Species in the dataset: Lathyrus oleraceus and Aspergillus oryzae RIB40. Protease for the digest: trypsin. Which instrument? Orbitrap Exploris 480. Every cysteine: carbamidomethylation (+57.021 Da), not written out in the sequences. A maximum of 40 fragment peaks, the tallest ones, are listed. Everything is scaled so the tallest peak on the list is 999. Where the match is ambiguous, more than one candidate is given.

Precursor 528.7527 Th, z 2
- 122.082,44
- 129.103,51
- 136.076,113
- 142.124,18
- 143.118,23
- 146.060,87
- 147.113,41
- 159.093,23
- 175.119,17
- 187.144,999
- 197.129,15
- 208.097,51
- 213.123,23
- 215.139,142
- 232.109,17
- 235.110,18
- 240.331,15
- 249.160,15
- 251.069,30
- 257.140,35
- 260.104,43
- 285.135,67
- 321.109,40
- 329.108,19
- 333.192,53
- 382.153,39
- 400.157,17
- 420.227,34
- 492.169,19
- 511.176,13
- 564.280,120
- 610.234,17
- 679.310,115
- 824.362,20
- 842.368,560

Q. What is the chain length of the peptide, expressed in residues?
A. The peptide is 9 residues long.

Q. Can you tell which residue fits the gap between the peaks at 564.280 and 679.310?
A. The peaks are 115.030 apart, matching aspartate (D) with residue mass 115.027.

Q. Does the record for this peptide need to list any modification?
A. No, none to report.

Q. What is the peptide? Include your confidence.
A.
1. TIYDGSSWK (confidence 0.99)

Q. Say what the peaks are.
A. {"129.103": "y1-H2O", "136.076": "immonium Y", "147.113": "y1", "159.093": "immonium W", "187.144": "a2", "197.129": "b2-H2O", "215.139": "b2", "333.192": "y2", "420.227": "y3", "564.280": "y5", "679.310": "y6", "824.362": "y7-H2O", "842.368": "y7"}

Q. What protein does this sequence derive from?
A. SspA (sspA, C5H8J4, Aspergillus oryzae), residues 289 to 297.

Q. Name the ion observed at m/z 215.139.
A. The signal at m/z 215.139 is annotated b2: the first 2 residues (TI), charge 1+.

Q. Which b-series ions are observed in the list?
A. b2.

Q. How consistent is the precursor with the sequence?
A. With a calculated m/z of 528.7535, the error comes to -1.4 ppm.